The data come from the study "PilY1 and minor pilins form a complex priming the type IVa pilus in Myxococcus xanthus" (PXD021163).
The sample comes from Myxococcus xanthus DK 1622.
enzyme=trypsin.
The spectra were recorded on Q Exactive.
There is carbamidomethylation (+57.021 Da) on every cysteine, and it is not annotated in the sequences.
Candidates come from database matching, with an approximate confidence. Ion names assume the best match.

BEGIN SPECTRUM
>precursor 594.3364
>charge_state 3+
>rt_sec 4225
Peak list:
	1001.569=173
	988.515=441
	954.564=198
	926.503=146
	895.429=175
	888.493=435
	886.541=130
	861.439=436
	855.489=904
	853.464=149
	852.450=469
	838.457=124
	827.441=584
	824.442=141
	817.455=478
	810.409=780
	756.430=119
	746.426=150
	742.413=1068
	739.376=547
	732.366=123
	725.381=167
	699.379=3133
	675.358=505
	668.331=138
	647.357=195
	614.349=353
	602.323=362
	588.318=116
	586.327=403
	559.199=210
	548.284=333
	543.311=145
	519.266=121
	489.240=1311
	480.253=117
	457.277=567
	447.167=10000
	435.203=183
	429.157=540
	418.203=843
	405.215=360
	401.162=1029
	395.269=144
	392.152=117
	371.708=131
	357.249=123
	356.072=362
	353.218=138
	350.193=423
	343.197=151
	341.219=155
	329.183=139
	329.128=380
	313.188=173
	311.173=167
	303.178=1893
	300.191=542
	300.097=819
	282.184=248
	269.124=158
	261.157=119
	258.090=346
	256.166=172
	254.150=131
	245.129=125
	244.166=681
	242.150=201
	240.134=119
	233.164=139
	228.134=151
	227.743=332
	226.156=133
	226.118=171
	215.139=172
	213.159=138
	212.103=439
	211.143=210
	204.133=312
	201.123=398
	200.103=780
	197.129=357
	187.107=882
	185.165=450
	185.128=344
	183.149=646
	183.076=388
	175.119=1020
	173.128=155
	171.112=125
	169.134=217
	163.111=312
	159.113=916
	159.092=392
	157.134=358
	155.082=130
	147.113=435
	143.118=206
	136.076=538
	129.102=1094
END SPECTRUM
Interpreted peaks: 175.12 = y1+ +R; 303.18 = y3+ +GA; 418.20 = y4+ +N(deam); 489.24 = y5+ +A; 245.13 = y5++; 602.32 = y6+ +I; 699.38 = y7+ +P; 350.19 = y7++; 827.44 = y8+ +Q; 926.50 = y9+ +V; 343.20 = b3+ +DKV; 543.31 = b5+ +SL; 614.35 = b6+ +A; 742.41 = b7+ +Q; 371.71 = b7++; 855.49 = b8+ +L; 954.56 = b9+ +V; 810.41 = y8-NH3+; 226.12 = b2-H2O+; 725.38 = b7-NH3+; 838.46 = b8-NH3+; 300.19 = internal-VSL; 313.19 = internal-LAQ; 341.22 = internal-QLV
Match: DKVSLAQLVQPIAN(deam)GAR (99%)
Modifications: deamidation on N14
Chemical formula: C77H133N23O25
Matched intensity: 30%
Cleavages seen: 12 of 16
Organism: Myxococcus xanthus
Neutral mass: 1779.987 Da